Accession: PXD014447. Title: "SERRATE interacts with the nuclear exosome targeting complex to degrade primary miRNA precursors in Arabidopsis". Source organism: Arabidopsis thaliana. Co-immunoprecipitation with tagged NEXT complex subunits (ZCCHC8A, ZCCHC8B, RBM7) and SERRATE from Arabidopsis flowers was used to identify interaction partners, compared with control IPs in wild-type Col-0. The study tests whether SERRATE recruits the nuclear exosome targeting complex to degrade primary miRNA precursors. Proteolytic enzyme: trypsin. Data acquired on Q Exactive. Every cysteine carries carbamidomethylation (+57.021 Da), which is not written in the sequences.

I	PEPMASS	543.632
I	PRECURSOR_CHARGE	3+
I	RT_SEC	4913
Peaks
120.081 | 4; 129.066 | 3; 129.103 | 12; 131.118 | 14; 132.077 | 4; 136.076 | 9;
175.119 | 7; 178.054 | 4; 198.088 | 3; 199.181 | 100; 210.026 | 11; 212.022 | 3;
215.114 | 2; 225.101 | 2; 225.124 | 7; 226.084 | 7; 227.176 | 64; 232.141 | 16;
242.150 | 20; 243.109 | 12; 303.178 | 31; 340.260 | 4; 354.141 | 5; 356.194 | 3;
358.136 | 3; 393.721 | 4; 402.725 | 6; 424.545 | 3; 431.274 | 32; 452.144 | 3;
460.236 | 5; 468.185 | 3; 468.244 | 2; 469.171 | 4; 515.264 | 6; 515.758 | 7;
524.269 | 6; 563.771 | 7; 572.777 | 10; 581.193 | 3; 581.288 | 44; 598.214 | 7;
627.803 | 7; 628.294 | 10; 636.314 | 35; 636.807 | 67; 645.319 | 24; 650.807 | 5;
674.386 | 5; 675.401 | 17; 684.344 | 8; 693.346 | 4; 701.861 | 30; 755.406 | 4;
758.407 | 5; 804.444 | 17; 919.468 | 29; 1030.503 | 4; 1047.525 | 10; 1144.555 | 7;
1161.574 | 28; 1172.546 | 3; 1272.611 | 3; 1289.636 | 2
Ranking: {"LLIQNQDEMLKAGR": 0.50, "LLIQNQDEMIKAGR": 0.50}
I/L variants: identical fragment masses.
Peak assignments (top candidate):
199.181  a2
636.807  y11-NH3++
227.176  b2
581.288  y10++
636.314  y11-H2O++
431.274  y4
303.178  y3
701.861  y12++
919.468  y8
1161.574  y10
645.319  y11++
242.150  int(IQ)
804.444  y7
675.401  y6
232.141  y2
243.109  int(QN)
572.777  y10-NH3++
1047.525  y9
515.758  y9-NH3++
175.119  y1
1144.555  y10-NH3
524.269  y9++
402.725  y7++
515.264  y9-H2O++
460.236  y8++
758.407  y13++
693.346  y12-NH3++
340.260  b3
1030.503  y9-NH3
393.721  y7-H2O++
356.194  int(IQN)
129.066  int(AG)
358.136  int(NQD)
1272.611  y11-NH3
468.244  y12+++
1289.636  y11
215.114  y2-NH3